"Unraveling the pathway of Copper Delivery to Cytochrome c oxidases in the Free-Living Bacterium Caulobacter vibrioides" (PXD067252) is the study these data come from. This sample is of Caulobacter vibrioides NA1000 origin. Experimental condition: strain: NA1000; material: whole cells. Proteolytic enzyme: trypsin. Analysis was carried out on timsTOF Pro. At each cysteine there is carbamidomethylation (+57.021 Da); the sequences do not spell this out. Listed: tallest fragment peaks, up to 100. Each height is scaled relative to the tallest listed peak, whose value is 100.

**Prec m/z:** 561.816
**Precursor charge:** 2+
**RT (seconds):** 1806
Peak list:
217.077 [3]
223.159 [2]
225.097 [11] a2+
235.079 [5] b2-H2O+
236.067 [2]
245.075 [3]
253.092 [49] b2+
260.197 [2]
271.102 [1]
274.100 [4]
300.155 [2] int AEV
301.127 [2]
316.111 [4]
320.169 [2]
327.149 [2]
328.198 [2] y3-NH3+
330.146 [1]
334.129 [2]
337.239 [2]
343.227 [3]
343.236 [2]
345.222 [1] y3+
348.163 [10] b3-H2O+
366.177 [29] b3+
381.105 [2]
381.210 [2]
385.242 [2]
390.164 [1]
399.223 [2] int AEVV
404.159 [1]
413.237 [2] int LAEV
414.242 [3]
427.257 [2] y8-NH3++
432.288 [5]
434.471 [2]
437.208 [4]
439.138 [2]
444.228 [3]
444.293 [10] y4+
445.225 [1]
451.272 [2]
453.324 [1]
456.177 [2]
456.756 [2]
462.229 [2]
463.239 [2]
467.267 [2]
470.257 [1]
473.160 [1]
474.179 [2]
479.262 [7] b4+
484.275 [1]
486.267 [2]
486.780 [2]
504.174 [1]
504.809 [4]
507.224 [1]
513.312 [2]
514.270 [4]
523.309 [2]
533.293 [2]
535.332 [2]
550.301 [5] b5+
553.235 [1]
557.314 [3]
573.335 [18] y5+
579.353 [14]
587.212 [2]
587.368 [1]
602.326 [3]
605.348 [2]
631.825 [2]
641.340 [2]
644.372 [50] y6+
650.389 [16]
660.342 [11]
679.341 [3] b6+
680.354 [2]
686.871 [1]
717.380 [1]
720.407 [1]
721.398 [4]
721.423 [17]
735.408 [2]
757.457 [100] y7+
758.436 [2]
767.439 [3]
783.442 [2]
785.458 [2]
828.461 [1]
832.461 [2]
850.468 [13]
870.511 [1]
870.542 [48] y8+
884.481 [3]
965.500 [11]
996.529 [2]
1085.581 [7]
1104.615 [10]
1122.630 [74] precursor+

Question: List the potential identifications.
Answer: DHILAEVVAR, probability 0.99